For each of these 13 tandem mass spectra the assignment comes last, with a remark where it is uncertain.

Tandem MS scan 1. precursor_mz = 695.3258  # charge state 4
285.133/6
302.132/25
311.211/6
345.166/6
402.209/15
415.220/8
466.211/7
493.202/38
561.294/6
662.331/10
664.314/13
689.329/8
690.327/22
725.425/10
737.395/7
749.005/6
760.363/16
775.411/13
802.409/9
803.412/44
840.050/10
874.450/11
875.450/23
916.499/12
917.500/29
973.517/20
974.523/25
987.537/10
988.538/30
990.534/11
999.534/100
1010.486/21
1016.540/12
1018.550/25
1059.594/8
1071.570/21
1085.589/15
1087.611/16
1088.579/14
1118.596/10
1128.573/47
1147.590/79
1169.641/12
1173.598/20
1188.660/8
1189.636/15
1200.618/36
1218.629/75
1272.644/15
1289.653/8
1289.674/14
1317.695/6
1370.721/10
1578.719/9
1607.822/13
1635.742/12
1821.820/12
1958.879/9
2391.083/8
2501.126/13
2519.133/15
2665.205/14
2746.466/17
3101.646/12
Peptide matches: {"LFQFHFHWGSTNEHGSEHTVD[Dehydrated]GVK": "very low, 20%", "LFQFHFHWGSTNEHGSEHT[Dehydrated]VDGVK": "very low, 5%", "LFQFHFHWGSTNEHGS[Dehydrated]EHTVDGVK": "very low, 5%"}
Identified fragments (top candidate): 737.395 (y7) | 802.409 (b6-H2O) | 840.050 (y22^3+) | 1010.486 (y10) | 1578.719 (y15) | 1635.742 (y16) | 1821.820 (y17) | 1958.879 (y18) | 2501.126 (y22-NH3) | 2665.205 (y23)

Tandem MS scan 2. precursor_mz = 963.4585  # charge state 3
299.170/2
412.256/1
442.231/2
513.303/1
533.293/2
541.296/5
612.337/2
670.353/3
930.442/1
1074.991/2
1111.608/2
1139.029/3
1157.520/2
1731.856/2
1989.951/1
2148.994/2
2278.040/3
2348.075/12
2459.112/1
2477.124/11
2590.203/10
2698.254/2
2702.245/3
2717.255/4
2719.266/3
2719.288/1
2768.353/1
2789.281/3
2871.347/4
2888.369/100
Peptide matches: {"VEQIAAIAQELN[Ammonia-loss]ELDYYDSHNVNTR": "very low, 10%", "VEQIAAIAQELNELDYYDSHN[Ammonia-loss]VNTR": "very low, 10%", "VEQIAAIAQELNELDYYDSHNVN[Ammonia-loss]TR": "very low, 10%"}
Identified fragments (top candidate): 513.303 (a5) | 541.296 (b5) | 612.337 (b6) | 930.442 (y24^3+) | 1139.029 (y19^2+) | 2148.994 (b19) | 2348.075 (y20) | 2789.281 (y24) | 2888.369 (parent)

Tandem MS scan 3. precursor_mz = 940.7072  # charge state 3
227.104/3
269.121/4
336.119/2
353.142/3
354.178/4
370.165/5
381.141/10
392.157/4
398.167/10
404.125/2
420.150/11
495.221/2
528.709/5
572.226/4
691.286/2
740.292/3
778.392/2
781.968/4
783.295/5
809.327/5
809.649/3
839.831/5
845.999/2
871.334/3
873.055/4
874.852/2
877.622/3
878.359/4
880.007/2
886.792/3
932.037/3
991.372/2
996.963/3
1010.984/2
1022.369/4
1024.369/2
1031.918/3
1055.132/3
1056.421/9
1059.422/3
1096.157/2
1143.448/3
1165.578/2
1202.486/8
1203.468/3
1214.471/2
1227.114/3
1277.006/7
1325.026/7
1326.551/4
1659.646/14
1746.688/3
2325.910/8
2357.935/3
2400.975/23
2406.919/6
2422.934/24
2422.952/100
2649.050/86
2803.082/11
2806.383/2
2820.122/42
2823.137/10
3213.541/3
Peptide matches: {"GNPEPPVSGEM[Oxidation]DDNSLSPEAC[Carbamidomethyl]YEC[Carbamidomethyl]K with a sodium ion in place of a proton (+21.982 Da) (unlocalised)": "very low, 30%", "GNPEPP[Oxidation]VSGEMDDNSLSPEAC[Carbamidomethyl]YEC[Carbamidomethyl]K with a sodium ion in place of a proton (+21.982 Da); the site is not settled": "very low, 10%"}
Identified fragments (top candidate): 227.104 (PE internal) | 269.121 (b3) | 381.141 (b4-NH3) | 398.167 (b4) | 495.221 (b5) | 528.709 (y8^2+) | 572.226 (y9^2+) | 1056.421 (y8) | 1143.448 (y9) | 1203.468 (y21-NH3^2+) | 1325.026 (y23^2+) | 1326.551 (y11-NH3) | 1659.646 (b16-H2O) | 1746.688 (b17-H2O) | 2325.910 (y20) | 2422.952 (y21) | 2649.050 (y23) | 2820.122 (parent)

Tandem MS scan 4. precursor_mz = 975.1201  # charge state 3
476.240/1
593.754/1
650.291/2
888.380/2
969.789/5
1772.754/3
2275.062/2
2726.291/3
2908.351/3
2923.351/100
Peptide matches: {"TPGGHAEHDGQPYC[Carbamidomethyl]HKPC[Carbamidomethyl]YGILFGPK": "low, 60%"}
Identified fragments: 650.291 (b7) | 1772.754 (b16) | 2923.351 (parent)

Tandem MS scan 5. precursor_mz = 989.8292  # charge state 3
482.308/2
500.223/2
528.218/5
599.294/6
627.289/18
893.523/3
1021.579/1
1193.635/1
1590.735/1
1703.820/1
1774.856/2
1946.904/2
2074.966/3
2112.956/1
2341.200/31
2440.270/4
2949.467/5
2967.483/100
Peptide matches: no confident match

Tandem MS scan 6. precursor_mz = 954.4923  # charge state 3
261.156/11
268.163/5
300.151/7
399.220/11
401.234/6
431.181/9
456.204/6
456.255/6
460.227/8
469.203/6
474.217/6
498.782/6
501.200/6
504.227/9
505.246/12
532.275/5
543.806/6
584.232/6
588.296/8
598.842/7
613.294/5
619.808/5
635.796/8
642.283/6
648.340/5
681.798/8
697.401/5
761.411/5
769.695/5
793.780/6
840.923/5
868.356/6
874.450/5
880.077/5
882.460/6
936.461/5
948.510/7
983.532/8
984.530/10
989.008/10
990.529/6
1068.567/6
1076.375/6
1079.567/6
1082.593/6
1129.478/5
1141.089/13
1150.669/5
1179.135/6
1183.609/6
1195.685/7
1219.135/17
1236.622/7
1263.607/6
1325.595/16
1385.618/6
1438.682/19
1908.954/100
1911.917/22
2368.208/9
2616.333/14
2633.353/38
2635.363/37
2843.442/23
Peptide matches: {"EVPVASGSGFIVSEDGLIVTNAHVVTNK and a sodium ion in place of a proton (+21.982 Da), position not fixed by the fragments": "low, 40%"}
Identified fragments: 261.156 (y2) | 697.401 (y6) | 983.532 (y9) | 1082.593 (y10) | 1183.609 (y23^2+) | 1195.685 (y11) | 1219.135 (y24^2+) | 2616.333 (y26-NH3) | 2633.353 (y26)

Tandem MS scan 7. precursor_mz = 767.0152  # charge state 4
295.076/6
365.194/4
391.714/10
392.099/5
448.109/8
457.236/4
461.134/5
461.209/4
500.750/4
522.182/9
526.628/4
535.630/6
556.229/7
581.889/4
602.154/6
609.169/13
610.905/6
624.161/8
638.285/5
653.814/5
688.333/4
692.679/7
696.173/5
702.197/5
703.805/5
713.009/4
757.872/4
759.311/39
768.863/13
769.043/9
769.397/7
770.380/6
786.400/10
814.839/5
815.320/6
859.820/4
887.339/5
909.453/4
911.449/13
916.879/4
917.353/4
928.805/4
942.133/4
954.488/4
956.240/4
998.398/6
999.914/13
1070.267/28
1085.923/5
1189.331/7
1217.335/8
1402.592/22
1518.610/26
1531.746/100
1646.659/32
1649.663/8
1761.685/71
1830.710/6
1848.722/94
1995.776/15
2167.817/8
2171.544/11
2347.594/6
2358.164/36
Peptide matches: {"C[Cysteinyl]NGDNDC[Carbamidomethyl]GDFSDEDDC[Carbamidomethyl]ESEPRPPC[Carbamidomethyl]R": "very low, 30%"}
Identified fragments: 391.714 (y6^2+) | 759.311 (y12^2+) | 814.839 (y13-H2O^2+) | 815.320 (y13-NH3^2+) | 911.449 (y7) | 998.398 (y16^2+) | 1070.267 (b9) | 1189.331 (a10) | 1217.335 (b10) | 1402.592 (y11) | 1646.659 (y13) | 1761.685 (y14) | 1830.710 (y15-H2O) | 1848.722 (y15) | 1995.776 (y16) | 2167.817 (y18)

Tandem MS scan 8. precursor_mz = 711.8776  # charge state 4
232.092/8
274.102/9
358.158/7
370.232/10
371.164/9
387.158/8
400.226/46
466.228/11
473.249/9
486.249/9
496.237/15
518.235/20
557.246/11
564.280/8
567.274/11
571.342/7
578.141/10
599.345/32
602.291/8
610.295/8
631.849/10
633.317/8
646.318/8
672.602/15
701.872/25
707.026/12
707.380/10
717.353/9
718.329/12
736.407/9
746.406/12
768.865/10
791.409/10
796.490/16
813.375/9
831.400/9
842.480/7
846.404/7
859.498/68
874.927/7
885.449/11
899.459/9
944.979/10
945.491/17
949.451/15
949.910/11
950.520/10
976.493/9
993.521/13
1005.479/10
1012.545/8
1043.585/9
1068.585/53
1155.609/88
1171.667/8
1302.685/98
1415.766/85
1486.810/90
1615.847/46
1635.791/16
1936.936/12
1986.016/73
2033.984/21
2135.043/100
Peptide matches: {"LKDELLFPSWEALFSGSEGPLKPGAR": "fairly high, 90%"}
Modified residues: none
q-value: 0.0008
Species: Homo sapiens
Residues the ladder does not order: L1-E4, L6-F7, G16-K22, P23-R26
Identified fragments: 232.092 (SGS internal) | 274.102 (GSE internal) | 400.226 (y4) | 486.249 (b4) | 599.345 (b5) | 707.380 (parent-H2O^4+) | 842.480 (b7-NH3) | 859.498 (b7) | 944.979 (y18^2+) | 993.521 (y19^2+) | 1043.585 (b9) | 1068.585 (y11) | 1155.609 (y12) | 1302.685 (y13) | 1415.766 (y14) | 1486.810 (y15) | 1615.847 (y16) | 1986.016 (y19)

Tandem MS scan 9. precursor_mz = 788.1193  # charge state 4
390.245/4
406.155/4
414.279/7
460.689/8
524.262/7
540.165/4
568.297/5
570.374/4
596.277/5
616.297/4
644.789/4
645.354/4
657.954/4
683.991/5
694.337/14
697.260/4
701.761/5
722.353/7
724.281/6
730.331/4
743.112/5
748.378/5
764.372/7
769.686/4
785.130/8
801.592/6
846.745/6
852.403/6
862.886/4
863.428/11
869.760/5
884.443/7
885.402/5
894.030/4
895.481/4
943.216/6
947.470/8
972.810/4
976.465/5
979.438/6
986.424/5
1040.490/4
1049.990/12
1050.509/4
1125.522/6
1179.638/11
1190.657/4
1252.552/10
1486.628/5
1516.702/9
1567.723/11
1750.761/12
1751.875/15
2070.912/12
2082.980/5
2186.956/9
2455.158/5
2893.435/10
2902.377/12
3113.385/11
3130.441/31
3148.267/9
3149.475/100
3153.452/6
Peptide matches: {"C[Carbamidomethyl]SPHLVLSALTSDN[Deamidated]HGATYAFSGTHYWR": "low, 40%"}
Identified fragments: 524.262 (y3) | 694.337 (b6) | 730.331 (y12^2+) | 852.403 (y23^3+) | 947.470 (b9-H2O) | 1040.490 (b20-NH3^2+) | 1179.638 (b11) | 1516.702 (y13) | 1750.761 (y15-H2O) | 2902.377 (y26) | 3149.475 (parent)

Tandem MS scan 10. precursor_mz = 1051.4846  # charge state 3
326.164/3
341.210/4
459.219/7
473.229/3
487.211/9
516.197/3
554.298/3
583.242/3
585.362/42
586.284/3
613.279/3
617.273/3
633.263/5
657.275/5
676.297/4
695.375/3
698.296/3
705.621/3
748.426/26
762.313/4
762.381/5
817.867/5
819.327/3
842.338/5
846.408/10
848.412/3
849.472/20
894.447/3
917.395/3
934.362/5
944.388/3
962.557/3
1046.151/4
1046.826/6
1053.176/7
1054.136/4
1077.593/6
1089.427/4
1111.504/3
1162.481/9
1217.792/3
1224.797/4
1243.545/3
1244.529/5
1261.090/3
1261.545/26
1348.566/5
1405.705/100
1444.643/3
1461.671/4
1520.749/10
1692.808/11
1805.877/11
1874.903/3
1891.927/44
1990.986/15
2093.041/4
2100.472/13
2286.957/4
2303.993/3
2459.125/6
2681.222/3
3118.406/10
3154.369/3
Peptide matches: {"ASGSGLC[Carbamidomethyl]EGDEVVSINGN[Deamidated]PC[Carbamidomethyl]ADLTYPEVIK": "low, 60%", "ASGSGLC[Carbamidomethyl]EGDEVVSIN[Deamidated]GNPC[Carbamidomethyl]ADLTYPEVIK": "low, 40%"}
Species: Homo sapiens
Identified fragments (top candidate): 473.229 (b6) | 585.362 (y5) | 633.263 (b7) | 748.426 (y6) | 762.313 (b8) | 819.327 (b9) | 846.408 (y15^2+) | 849.472 (y7) | 894.447 (y16-NH3^2+) | 934.362 (b10) | 962.557 (y8) | 1077.593 (y9) | 1162.481 (b12) | 1243.545 (b13-H2O) | 1261.545 (b13) | 1348.566 (b14) | 1405.705 (y12) | 1461.671 (b15) | 1520.749 (y13) | 1874.903 (y17-NH3) | 1891.927 (y17) | 1990.986 (y18) | 2286.957 (b23-NH3) | 2303.993 (b23)

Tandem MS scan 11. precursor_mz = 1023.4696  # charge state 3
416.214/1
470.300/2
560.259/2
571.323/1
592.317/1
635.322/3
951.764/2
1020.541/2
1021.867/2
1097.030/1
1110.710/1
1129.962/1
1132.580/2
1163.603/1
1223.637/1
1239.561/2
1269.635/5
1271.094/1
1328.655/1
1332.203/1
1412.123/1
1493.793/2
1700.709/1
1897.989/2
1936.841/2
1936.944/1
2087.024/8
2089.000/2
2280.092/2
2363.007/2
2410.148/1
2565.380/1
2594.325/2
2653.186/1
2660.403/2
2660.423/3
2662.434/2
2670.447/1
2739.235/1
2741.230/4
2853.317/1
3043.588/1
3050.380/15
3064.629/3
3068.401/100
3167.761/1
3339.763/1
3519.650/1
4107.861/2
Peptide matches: {"TNISDEESEQATEMLVHNAQNLMQSVK with a sodium ion in place of a proton (+21.982 Da) (unlocalised)": "low, 40%"}
Identified fragments: 416.214 (b4) | 592.317 (y5) | 635.322 (y11^2+) | 1097.030 (y19^2+) | 1132.580 (y10) | 1269.635 (y11) | 1412.123 (b25^2+) | 1700.709 (b15) | 1936.841 (b17) | 2280.092 (y20) | 2653.186 (y23) | 2853.317 (y25) | 3068.401 (parent)

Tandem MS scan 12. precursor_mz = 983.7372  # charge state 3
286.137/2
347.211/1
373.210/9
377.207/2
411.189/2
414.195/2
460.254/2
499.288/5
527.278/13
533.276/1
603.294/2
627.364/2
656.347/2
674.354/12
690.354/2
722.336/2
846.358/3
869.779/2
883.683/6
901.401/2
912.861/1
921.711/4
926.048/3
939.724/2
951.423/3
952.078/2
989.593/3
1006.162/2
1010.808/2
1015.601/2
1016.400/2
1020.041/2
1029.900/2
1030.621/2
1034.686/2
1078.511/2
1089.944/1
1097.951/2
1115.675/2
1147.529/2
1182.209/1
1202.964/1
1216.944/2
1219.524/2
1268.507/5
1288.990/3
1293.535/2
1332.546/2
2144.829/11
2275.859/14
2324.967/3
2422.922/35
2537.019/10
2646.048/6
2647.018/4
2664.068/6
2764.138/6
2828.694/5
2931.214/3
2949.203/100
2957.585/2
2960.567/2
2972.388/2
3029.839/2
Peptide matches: {"ADVQLFMDDDSY[Phospho]SHHSGLEYADPEK": "medium, 75%", "ADVQLFMDDDSYSHHS[Phospho]GLEYADPEK": "very low, 5%"}
Identified fragments (top candidate): 286.137 (b3) | 373.210 (y3) | 414.195 (b4) | 499.288 (a5) | 527.278 (b5) | 656.347 (b6-H2O) | 674.354 (b6) | 722.336 (y6) | 921.711 (y23^3+) | 1202.964 (y20-H2O^2+) | 1268.507 (y21^2+) | 1288.990 (b22^2+) | 1332.546 (y22^2+) | 2144.829 (y18) | 2275.859 (y19) | 2422.922 (y20) | 2646.048 (y22-H2O) | 2647.018 (y22-NH3) | 2664.068 (y22) | 2949.203 (parent)

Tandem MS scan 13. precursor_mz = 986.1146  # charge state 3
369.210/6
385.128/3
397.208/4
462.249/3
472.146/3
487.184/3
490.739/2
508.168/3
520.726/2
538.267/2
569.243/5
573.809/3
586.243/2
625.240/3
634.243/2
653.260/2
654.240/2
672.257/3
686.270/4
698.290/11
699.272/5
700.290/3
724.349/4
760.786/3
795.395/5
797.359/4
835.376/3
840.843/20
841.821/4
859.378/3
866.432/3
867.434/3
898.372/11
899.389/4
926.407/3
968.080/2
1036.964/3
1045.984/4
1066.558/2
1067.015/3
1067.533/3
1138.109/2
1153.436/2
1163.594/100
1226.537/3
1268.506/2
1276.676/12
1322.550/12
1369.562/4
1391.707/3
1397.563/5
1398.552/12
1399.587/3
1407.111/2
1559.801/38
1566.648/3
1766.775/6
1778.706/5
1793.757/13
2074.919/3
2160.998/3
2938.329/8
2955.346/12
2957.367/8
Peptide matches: {"SHC[Carbamidomethyl]IAEVEND[Dehydrated]EMPADLPSLAADFVESK": "low, 60%", "SHC[Carbamidomethyl]IAEVENDE[Dehydrated]MPADLPSLAADFVESK": "very low, 25%"}
Species: Homo sapiens
Identified fragments (top candidate): 385.128 (b3) | 397.208 (PADL internal) | 462.249 (y4) | 520.726 (b9^2+) | 569.243 (b5) | 625.240 (b11-NH3^2+) | 698.290 (b6) | 699.272 (b12^2+) | 724.349 (y6) | 795.395 (y7) | 797.359 (b7) | 840.843 (b15^2+) | 866.432 (y8) | 867.434 (y8 isotope) | 926.407 (b8) | 1036.964 (b19-H2O^2+) | 1066.558 (y10) | 1163.594 (y11) | 1276.676 (y12) | 1391.707 (y13) | 1397.563 (b12) | 1559.801 (y15) | 1793.757 (b16)

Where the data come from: Species sampled: Homo sapiens. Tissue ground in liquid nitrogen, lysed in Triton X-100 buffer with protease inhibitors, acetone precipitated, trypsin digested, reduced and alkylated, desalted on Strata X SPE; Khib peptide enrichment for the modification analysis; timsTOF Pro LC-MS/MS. Cleaved with trypsin. The peptides were measured on timsTOF Pro. Note that fragments of known charge are reported as if singly charged.